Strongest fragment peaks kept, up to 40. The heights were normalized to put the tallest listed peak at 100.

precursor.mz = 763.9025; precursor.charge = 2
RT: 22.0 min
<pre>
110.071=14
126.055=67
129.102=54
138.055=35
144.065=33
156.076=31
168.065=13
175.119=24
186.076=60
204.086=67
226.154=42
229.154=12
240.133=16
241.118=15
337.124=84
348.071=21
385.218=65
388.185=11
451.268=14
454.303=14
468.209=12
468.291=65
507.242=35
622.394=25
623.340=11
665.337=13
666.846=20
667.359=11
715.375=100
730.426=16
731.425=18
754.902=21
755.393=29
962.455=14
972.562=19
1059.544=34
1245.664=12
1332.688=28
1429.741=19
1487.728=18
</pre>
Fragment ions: 175.119 -> y1 | 468.291 -> y4 | 730.426 -> y6 | 972.562 -> y9 | 1245.664 -> y12 | 1332.688 -> y13 | 666.846 -> y13^2+ | 1429.741 -> y14 | 715.375 -> y14^2+ | 468.209 -> b5 | 451.268 -> y4-17 | 754.902 -> p-18^2+ | 755.393 -> p-17^2+
Peptide matches:
  PPSGESGGKYVPPVR: 0.99
Mods: none
Formula: C68H107N19O21
Monoisotopic mass: 1525.7889 Da
Protein: Eukaryotic translation initiation factor 3 subunit A (LOC103510513, A0A1S3D369)
Residues: 606-620
Taxon: Diaphorina citri
Measured neutral mass: 1525.790 Da

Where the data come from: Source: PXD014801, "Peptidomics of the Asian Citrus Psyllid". This one is from Diaphorina citri. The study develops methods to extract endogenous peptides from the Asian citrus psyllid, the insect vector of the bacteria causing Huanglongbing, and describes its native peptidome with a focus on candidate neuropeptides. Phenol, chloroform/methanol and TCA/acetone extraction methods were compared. Sample preparation did not include digestion with a protease. Tandem mass spectra were obtained on Orbitrap Fusion Lumos.